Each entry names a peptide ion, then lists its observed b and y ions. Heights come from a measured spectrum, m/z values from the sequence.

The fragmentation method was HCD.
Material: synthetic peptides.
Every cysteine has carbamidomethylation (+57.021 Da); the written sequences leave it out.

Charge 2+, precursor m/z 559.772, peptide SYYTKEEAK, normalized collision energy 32
147.113 19 y1+
218.150 37 y2+
251.103 52 b2+
347.193 9 y3+
353.193 3 y6++
414.166 8 b3+
434.724 55 y7++
476.235 21 y4+
515.214 4 b4+
516.256 19 y8++
604.330 28 y5+
705.378 67 y6+
772.351 5 b6+
868.441 100 y7+
901.394 9 b7+
972.431 3 b8+
1031.504 3 y8+

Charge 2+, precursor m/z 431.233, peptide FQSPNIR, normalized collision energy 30
175.119 6 y1+
250.153 7 y4++
276.134 17 b2+
288.203 3 y2+
363.166 3 b3+
402.246 3 y3+
499.299 30 y4+
586.331 100 y5+
714.389 13 y6+

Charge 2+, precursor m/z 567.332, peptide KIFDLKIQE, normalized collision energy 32
148.060 6 y1+
242.186 51 b2+
276.119 23 y2+
389.203 11 y3+
429.776 3 b7++
493.805 6 b8++
503.284 11 y8++
504.282 43 b4+
517.298 31 y4+
617.366 100 b5+
630.382 40 y5+
745.409 54 y6+
858.545 20 b7+
892.477 83 y7+
1005.562 20 y8+

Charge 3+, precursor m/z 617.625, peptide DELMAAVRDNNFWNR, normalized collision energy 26
175.119 2 y1+
245.077 48 b2+
358.161 24 b3+
475.241 3 y3+
489.201 3 b4+
560.238 2 b5+
561.265 4 y8++
610.800 11 y9++
622.310 1 y4+
646.318 30 y10++
681.837 96 y11++
747.357 100 y12++
803.899 64 y13++

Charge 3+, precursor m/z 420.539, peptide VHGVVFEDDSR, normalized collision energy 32
175.119 11 y1+
237.135 28 b2+
262.151 100 y2+
294.156 41 b3+
377.178 29 y3+
393.224 60 b4+
492.205 50 y4+
492.293 53 b5+
621.247 42 y5+
639.361 13 b6+
768.316 9 y6+

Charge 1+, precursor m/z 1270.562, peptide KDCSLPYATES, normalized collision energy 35
235.092 5 y2+
244.129 36 b2+
336.140 5 y3+
404.160 20 b3+
407.177 9 y4+
491.192 14 b4+
570.241 6 y5+
604.276 100 b5+
667.293 100 y6+
701.329 10 b6+
780.377 12 y7+
864.392 20 b7+
935.429 28 b8+
1036.477 10 b9+
1165.519 7 b10+

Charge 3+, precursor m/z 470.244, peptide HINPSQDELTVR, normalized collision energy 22
175.119 12 y1+
231.627 8 b4++
244.663 5 y4++
251.150 7 b2+
274.187 11 y2+
275.143 25 b5++
339.172 5 b6++
365.193 61 b3+
366.698 5 y6++
375.235 61 y3+
396.685 13 b7++
430.727 10 y7++
462.246 5 b4+
488.319 72 y4+
517.749 2 b9++
522.770 6 y9++
549.278 39 b5+
568.273 2 b10++
617.362 39 y5+
677.337 23 b6+
732.389 100 y6+
792.363 25 b7+
860.447 52 y7+
921.406 19 b8+

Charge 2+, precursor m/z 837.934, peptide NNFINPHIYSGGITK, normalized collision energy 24
147.113 8 y1+
229.093 52 b2+
248.160 19 y2+
361.245 2 y3+
376.162 100 b3+
418.266 2 y4+
475.287 6 y5+
488.267 7 y9++
489.246 32 b4+
536.793 6 y10++
562.320 12 y6+
593.814 10 y11++
603.289 20 b5+
650.356 10 y12++
657.815 2 b12++
700.341 2 b6+
723.891 26 y13++
725.383 32 y7+
764.881 3 b14++
780.912 8 y14++
837.400 10 b7+
950.484 15 b8+
975.526 12 y9+
1072.579 90 y10+
1113.548 5 b9+
1186.621 58 y11+
1200.580 2 b10+
1299.706 21 y12+
1314.623 3 b12+
1427.707 8 b13+
1446.774 5 y13+
1528.754 4 b14+

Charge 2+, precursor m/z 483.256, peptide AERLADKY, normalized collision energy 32
182.081 37 y1+
201.087 6 b2+
310.176 11 y2+
328.672 1 b6++
357.188 15 b3+
383.216 2 y6++
392.719 6 b7++
425.203 2 y3+
447.738 1 y7++
470.272 9 b4+
541.309 27 b5+
609.324 1 y5+
656.336 100 b6+
765.425 2 y6+
784.431 23 b7+